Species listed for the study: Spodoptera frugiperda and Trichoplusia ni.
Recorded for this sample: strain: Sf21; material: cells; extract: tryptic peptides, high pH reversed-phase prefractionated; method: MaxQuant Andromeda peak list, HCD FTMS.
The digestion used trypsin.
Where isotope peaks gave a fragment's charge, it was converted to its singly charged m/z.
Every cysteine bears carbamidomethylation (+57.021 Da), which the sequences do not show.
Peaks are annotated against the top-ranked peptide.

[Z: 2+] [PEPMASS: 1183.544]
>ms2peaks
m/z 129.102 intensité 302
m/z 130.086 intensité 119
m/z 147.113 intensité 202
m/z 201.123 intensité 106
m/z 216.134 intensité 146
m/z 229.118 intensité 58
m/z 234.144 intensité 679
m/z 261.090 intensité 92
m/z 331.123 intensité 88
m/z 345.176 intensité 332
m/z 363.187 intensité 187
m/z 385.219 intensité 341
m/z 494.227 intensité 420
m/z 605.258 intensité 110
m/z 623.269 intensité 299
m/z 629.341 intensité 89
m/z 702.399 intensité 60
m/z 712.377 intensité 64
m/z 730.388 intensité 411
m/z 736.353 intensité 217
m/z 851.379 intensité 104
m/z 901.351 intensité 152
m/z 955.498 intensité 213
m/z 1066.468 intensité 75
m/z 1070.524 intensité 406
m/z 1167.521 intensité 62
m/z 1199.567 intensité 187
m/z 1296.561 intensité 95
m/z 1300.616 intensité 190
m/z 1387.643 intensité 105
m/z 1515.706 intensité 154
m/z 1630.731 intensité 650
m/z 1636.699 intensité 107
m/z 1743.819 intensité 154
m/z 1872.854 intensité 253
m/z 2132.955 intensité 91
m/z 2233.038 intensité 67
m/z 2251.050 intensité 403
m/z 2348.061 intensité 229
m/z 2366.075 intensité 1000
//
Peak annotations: y1 147.113, y2 234.144, y3 363.187, y4 494.227, y5 623.269, y6 736.353, y7 851.379, y9 1066.468, y10 1167.521, y11 1296.561, y14 1636.699, y19 2251.050, b2 229.118, b3 385.219, b5 629.341, b6 730.388, b8 955.498, b9 1070.524, b10 1199.567, b11 1300.616, b12 1387.643, b13 1515.706, b14 1630.731, b15 1743.819, b16 1872.854, b18 2132.955, y1-H2O 129.102, y1-NH3 130.086, y2-H2O 216.134, y3-H2O 345.176, y5-H2O 605.258, y19-H2O 2233.038, b6-H2O 712.377, a2 201.123, precursor 2366.075, int(EM) 261.090, int(SQD) 331.123
Proposed peptides:
- DIRPFTPQDETSQDIEMESK [secure]
Matched intensity: 95%
Protein: Mediator of DNA damage checkpoint protein 1 (LOC118266838, A0A9R0E560)
Taxon: Spodoptera frugiperda
Measured neutral mass: 2365.073 Da
Order not shown by the fragments: P4-F5, P7-Q8